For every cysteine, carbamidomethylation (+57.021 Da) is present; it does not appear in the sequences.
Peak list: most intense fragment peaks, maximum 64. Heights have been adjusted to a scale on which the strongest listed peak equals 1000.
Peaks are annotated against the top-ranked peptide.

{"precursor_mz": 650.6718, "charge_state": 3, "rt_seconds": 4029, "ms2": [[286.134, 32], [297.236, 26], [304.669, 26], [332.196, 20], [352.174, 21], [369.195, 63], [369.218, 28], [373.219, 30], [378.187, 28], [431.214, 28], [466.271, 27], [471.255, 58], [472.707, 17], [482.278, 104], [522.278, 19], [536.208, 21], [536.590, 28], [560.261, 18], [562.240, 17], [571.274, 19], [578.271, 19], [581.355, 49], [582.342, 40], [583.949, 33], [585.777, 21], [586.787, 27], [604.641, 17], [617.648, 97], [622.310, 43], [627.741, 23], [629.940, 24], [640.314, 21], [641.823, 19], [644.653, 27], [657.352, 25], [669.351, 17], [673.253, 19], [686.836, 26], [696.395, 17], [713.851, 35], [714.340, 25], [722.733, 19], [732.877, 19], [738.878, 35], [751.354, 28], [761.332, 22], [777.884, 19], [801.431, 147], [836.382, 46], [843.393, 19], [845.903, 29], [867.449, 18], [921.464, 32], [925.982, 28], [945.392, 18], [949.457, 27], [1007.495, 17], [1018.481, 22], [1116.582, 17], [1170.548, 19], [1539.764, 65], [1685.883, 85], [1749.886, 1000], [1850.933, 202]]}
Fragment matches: 369.195 = y3 +HGR, 482.278 = y4 +I, 581.355 = y5 +V, 801.431 = y7 +GY, 1116.582 = y10 +SDL, 640.314 = y11²⁺ +Y, 713.851 = y12²⁺ +M(+15.99), 1539.764 = y13 +L, 1749.886 = y15 +PL, 1850.933 = y16 +T, 925.982 = y16²⁺, 617.648 = y16³⁺, 921.464 = b8, 352.174 = y3-NH3, 1685.883 = y15-CH4SO, 1018.481 = b9-H2O
Peptide: VTPLLM(+15.99)YSDLGYVIHGR
Chance of being right: 0.99
Modified residues: oxidation on M6; Theoretical neutral mass: 1949.0081 Da; Precursor error: -7.4 ppm; Explained intensity: 62%; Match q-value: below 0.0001; Taxon: Homo sapiens; Order not fixed by the main ion series: P3-L4, D9-L10, G11-Y12, H15-R17

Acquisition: The protease used was trypsin.